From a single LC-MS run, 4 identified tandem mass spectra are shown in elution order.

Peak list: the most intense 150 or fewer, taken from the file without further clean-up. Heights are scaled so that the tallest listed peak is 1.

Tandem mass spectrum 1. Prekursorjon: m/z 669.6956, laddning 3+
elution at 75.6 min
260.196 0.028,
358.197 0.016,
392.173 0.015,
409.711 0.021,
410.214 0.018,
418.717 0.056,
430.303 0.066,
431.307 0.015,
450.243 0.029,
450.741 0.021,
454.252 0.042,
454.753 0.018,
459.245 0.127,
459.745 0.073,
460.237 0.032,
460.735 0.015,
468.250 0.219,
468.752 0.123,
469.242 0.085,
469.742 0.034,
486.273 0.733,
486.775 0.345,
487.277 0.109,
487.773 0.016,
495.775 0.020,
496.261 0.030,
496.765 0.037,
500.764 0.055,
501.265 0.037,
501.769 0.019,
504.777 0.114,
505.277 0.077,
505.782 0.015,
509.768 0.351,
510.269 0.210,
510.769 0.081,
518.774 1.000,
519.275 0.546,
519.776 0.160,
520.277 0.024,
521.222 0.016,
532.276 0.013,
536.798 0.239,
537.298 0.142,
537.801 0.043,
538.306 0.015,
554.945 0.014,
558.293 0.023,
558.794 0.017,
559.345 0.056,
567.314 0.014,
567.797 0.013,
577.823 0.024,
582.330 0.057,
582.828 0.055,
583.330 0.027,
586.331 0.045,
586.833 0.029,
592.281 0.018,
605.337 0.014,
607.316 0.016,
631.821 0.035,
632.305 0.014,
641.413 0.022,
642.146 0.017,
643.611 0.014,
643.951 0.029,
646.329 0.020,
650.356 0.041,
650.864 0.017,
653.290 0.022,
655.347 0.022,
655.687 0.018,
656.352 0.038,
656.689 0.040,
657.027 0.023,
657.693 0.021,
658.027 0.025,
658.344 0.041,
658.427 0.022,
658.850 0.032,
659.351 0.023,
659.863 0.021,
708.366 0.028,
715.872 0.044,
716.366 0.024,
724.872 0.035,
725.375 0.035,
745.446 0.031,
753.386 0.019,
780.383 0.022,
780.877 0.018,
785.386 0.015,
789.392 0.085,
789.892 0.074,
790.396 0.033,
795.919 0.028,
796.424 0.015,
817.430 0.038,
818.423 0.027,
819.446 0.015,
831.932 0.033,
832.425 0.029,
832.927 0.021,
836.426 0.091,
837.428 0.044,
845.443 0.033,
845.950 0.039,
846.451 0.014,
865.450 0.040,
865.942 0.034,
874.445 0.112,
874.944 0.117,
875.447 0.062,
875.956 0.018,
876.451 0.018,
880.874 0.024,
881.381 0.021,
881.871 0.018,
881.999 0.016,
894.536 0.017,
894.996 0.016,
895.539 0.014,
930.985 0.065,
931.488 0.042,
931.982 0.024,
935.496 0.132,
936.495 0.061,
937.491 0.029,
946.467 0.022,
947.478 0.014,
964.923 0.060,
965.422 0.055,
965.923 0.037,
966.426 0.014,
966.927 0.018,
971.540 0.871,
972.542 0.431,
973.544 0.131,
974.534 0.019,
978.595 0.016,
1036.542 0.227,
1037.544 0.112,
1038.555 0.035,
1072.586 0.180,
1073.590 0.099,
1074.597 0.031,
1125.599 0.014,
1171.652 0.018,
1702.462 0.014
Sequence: SRVTYTQVTPESVEGILK
Reliability: very high, 99%
Bond coverage: 10 of 17; Residues the ladder does not order: S1-Y5, P10-E11, S12-V13, G15-I16
Marked peaks:
260.20: y2
409.71: b7-H2O 2+
410.21: b7-H2O 2+ isotope
418.72: b7 2+
430.30: y4
431.31: y4 isotope
459.25: b8-H2O 2+
459.75: b8-H2O 2+ isotope
468.25: b8 2+
468.75: b8 2+ isotope
486.27: y9 2+
486.78: y9 2+ isotope
487.28: y9 2+ 2nd isotope
509.77: b9-H2O 2+
510.27: b9-H2O 2+ isotope
510.77: b9-H2O 2+ 2nd isotope
518.77: b9 2+
519.28: b9 2+ isotope
519.78: b9 2+ 2nd isotope
520.28: b9 2+ 3rd isotope
536.80: y10 2+
537.30: y10 2+ isotope
537.80: y10 2+ 2nd isotope
538.31: y10 2+ 3rd isotope
558.29: b10-H2O 2+
558.79: b10-H2O 2+ isotope
559.35: y5
577.82: y11-NH3 2+
586.33: y11 2+
586.83: y11 2+ isotope
607.32: b5
631.82: b11 2+
650.36: y12 2+
650.86: y12 2+ isotope
708.37: b6
715.87: b13-H2O 2+
724.87: b13 2+
725.38: b13 2+ isotope
745.45: y7
780.38: b14-H2O 2+
789.39: b14 2+
789.89: b14 2+ isotope
790.40: b14 2+ 2nd isotope
836.43: b7
837.43: b7 isotope
874.45: b16 2+
874.94: b16 2+ isotope
875.45: b16 2+ 2nd isotope
875.96: b16 2+ 3rd isotope
930.99: b17 2+
931.49: b17 2+ isotope
931.98: b17 2+ 2nd isotope
935.50: b8
936.50: b8 isotope
937.49: b8 2nd isotope
971.54: y9
972.54: y9 isotope
973.54: y9 2nd isotope
1036.54: b9
1037.54: b9 isotope
1038.56: b9 2nd isotope
1072.59: y10
1073.59: y10 isotope
1074.60: y10 2nd isotope
1171.65: y11

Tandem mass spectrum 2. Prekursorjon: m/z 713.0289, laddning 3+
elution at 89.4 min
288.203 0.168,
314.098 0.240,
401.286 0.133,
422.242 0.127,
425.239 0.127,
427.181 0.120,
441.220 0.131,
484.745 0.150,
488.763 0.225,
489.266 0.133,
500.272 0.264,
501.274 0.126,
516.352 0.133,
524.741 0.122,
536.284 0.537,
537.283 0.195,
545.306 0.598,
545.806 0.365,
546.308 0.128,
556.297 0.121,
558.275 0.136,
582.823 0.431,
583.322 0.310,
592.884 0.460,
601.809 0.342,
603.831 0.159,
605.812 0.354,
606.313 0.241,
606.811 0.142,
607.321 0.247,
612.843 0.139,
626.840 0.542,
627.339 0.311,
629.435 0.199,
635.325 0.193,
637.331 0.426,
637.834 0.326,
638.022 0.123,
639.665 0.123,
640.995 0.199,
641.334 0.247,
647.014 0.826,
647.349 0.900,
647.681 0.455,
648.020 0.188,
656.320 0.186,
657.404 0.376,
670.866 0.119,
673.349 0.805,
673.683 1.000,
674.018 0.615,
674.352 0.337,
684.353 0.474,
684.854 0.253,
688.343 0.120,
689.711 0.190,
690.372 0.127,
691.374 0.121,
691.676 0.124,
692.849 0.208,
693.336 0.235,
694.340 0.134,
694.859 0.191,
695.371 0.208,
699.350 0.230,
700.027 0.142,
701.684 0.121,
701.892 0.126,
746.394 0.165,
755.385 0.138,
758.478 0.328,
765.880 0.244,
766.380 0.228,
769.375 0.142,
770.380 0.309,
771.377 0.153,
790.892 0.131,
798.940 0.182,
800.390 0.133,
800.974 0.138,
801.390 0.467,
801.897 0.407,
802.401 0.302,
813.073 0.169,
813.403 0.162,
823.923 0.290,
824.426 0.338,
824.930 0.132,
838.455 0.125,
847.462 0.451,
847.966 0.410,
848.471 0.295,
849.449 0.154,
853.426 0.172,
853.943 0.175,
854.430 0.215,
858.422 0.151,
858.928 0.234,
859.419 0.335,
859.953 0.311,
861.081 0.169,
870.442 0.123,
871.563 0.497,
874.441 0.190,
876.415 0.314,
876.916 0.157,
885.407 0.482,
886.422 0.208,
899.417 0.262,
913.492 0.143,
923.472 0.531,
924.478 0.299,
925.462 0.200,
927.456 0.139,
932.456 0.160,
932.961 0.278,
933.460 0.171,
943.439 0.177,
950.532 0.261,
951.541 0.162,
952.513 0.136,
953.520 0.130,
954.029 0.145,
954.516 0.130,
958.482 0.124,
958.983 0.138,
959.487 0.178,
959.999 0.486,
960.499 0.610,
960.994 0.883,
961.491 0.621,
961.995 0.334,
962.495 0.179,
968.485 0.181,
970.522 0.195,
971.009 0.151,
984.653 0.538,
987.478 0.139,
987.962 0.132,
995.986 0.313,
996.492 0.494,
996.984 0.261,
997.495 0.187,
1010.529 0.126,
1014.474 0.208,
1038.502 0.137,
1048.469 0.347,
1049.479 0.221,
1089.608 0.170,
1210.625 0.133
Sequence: VANHVGVIDALYDYANFQK
Reliability: high, 90%
Bond coverage: 8 of 18; Residues the ladder does not order: V1-A10, F17-Q18
Marked peaks:
422.24: y3
488.76: b10 2+
489.27: b10 2+ isotope
524.74: y8 2+
536.28: y4
537.28: y4 isotope
545.31: b11 2+
545.81: b11 2+ isotope
546.31: b11 2+ 2nd isotope
607.32: y5
626.84: b12 2+
627.34: b12 2+ isotope
684.35: b13 2+
684.85: b13 2+ isotope
765.88: b14 2+
766.38: b14 2+ isotope
770.38: y6
771.38: y6 isotope
800.39: y14-NH3 2+
801.39: b15 2+
801.90: b15 2+ isotope
802.40: b15 2+ 2nd isotope
858.42: b16 2+
858.93: b16 2+ isotope
885.41: y7
959.49: b10-NH3
987.48: b18-NH3 2+
995.99: b18 2+
996.49: b18 2+ isotope
1048.47: y8
1049.48: y8 isotope
1089.61: b11

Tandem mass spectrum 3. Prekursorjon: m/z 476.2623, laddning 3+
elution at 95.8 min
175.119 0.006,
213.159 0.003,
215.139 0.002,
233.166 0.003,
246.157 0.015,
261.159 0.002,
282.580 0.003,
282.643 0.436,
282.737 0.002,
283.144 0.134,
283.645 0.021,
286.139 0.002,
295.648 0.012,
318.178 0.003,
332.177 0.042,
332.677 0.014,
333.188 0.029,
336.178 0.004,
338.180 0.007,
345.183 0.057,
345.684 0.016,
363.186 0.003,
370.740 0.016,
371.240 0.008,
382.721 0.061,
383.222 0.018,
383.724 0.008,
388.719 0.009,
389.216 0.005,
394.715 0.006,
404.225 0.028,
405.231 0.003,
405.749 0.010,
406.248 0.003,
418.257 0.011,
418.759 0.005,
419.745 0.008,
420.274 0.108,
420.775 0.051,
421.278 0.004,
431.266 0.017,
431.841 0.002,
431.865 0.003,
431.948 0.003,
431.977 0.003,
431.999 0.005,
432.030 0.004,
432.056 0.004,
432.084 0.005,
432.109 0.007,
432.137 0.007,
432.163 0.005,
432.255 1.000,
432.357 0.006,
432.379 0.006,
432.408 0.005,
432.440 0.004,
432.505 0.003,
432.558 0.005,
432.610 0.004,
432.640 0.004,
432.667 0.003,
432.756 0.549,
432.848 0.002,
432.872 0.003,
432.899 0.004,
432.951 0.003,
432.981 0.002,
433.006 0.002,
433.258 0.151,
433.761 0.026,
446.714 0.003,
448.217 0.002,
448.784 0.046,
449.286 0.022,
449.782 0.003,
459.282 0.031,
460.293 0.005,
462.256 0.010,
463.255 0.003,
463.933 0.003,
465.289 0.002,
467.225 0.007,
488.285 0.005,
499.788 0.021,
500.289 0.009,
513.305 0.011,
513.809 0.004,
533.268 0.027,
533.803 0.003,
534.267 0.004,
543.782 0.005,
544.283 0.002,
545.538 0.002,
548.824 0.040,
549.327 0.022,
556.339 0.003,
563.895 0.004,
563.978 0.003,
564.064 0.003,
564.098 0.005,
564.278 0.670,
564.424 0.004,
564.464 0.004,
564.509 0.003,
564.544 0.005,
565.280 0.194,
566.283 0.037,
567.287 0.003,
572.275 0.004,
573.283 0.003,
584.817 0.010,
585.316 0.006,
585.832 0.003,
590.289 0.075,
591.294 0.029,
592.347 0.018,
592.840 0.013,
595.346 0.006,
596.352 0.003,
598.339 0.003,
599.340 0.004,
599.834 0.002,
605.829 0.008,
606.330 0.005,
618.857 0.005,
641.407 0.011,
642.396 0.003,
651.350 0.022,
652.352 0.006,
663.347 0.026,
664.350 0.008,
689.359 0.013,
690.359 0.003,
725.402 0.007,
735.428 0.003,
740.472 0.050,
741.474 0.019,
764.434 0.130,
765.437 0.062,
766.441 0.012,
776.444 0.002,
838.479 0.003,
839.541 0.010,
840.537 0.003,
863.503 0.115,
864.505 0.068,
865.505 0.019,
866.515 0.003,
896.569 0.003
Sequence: LGGLFYLVPEYR
Reliability: high, 90%
Bond coverage: 8 of 11; Residues the ladder does not order: L1-L4
Marked peaks:
175.12: y1
213.16: internal-LV
233.17: internal-LF-CO
261.16: internal-LF
282.64: y4 2+
283.14: y4 2+ isotope
283.65: y4 2+ 2nd isotope
332.18: y5 2+
332.68: y5 2+ isotope
338.18: y2
388.72: y6 2+
389.22: y6 2+ isotope
460.29: a5
467.23: y3
488.29: b5
543.78: y8 2+
544.28: y8 2+ isotope
564.28: y4
651.35: b6
652.35: b6 isotope
663.35: y5
664.35: y5 isotope
764.43: b7
765.44: b7 isotope
766.44: b7 2nd isotope
863.50: b8
864.51: b8 isotope
865.51: b8 2nd isotope
866.52: b8 3rd isotope

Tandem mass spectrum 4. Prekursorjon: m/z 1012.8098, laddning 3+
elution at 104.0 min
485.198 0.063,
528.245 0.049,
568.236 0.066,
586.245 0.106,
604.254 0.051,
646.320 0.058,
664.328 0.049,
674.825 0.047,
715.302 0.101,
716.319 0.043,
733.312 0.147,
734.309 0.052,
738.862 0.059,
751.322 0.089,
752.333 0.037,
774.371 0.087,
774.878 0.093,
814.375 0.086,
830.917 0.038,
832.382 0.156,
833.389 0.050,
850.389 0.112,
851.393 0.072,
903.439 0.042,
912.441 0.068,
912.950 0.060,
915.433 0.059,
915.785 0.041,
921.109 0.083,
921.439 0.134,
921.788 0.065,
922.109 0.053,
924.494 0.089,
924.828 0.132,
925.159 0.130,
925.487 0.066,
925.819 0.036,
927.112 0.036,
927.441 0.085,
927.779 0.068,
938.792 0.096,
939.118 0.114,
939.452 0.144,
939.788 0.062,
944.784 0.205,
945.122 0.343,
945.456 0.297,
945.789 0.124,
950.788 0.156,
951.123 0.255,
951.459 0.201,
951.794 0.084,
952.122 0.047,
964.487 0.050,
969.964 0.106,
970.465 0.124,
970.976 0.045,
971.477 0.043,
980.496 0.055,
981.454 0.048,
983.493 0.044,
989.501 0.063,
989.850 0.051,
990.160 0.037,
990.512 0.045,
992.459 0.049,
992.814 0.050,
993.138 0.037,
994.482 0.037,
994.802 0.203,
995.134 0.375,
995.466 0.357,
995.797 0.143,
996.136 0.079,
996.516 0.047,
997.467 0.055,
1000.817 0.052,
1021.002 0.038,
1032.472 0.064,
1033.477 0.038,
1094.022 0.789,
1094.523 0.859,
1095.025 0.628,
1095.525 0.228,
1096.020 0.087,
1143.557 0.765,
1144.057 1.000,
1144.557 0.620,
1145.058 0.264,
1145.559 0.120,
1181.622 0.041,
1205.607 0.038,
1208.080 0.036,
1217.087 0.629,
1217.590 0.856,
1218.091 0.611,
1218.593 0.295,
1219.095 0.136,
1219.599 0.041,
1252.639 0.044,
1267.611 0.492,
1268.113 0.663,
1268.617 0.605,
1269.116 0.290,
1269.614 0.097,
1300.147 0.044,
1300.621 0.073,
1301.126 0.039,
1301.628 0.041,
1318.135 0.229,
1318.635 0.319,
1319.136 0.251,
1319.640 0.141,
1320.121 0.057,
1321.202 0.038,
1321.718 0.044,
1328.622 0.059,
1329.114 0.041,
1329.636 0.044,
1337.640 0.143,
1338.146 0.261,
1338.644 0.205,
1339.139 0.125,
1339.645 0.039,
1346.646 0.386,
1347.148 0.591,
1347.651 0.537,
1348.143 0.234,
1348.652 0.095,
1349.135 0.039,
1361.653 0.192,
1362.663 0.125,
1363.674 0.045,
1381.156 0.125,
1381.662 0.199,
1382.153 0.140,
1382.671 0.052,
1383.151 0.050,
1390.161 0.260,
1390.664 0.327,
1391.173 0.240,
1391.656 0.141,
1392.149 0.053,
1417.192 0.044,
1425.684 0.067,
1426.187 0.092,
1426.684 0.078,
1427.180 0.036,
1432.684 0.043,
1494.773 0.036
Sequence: ADASGTTFVFTDYLAQTSKEWNEEIGR
Reliability: very high, 99%
Bond coverage: 17 of 26; Residues the ladder does not order: A1-D2, T17-K19, W21-R27
Marked peaks:
485.20: b6-H2O
586.25: b7-H2O
604.25: b7
674.83: y11 2+
733.31: b8-H2O
738.86: y12 2+
751.32: b8
774.37: y13 2+
774.88: y13 2+ isotope
830.92: y14 2+
832.38: b9-H2O
833.39: b9-H2O isotope
850.39: b9
851.39: b9 isotope
903.44: y7
912.44: y15 2+
912.95: y15 2+ isotope
927.11: y24 3+
927.44: y24 3+ isotope
927.78: y24 3+ 2nd isotope
950.79: y25 3+
951.12: y25 3+ isotope
951.46: y25 3+ 2nd isotope
951.79: y25 3+ 3rd isotope
969.96: y16 2+
970.47: y16 2+ isotope
994.48: b19-NH3 2+
997.47: b10
1032.47: y8
1033.48: y8 isotope
1094.02: y18 2+
1094.52: y18 2+ isotope
1095.03: y18 2+ 2nd isotope
1095.53: y18 2+ 3rd isotope
1143.56: y19 2+
1144.06: y19 2+ isotope
1144.56: y19 2+ 2nd isotope
1145.06: y19 2+ 3rd isotope
1208.08: y20-H2O 2+
1217.09: y20 2+
1217.59: y20 2+ isotope
1218.09: y20 2+ 2nd isotope
1218.59: y20 2+ 3rd isotope
1267.61: y21 2+
1268.11: y21 2+ isotope
1268.62: y21 2+ 2nd isotope
1269.12: y21 2+ 3rd isotope
1318.14: y22 2+
1318.64: y22 2+ isotope
1319.14: y22 2+ 2nd isotope
1319.64: y22 2+ 3rd isotope
1337.64: y23-H2O 2+
1338.15: y23-NH3 2+
1338.64: y23-NH3 2+ isotope
1339.14: y23-NH3 2+ 2nd isotope
1339.65: y23-NH3 2+ 3rd isotope
1346.65: y23 2+
1347.15: y23 2+ isotope
1347.65: y23 2+ 2nd isotope
1348.14: y23 2+ 3rd isotope
1381.16: y24-H2O 2+
1381.66: y24-H2O 2+ isotope
1382.15: y24-H2O 2+ 2nd isotope
1390.16: y24 2+
1390.66: y24 2+ isotope
1391.17: y24 2+ 2nd isotope
1417.19: y25-NH3 2+
1425.68: y25 2+
1426.19: y25 2+ isotope
1426.68: y25 2+ 2nd isotope
1427.18: y25 2+ 3rd isotope

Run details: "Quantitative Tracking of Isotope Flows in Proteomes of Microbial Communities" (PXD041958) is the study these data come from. The study develops a proteomic stable isotope probing method that identifies and quantifies 15N incorporation into thousands of proteins from microbial community samples. It was validated with acid mine drainage biofilm standards of known 15N enrichment and then used to follow 15N flow from established into regrowing biofilms over time. These runs are repeat injections of one dynamic SIP sample at the first time point. The sample: organism: acid mine drainage microbial community; material: biofilm; time: time point 0; setting: laboratory bioreactor, 40 °C, aerobic. The protease here was trypsin. The mass spectrometer used was LTQ Orbitrap Velos, with CID as the fragmentation method.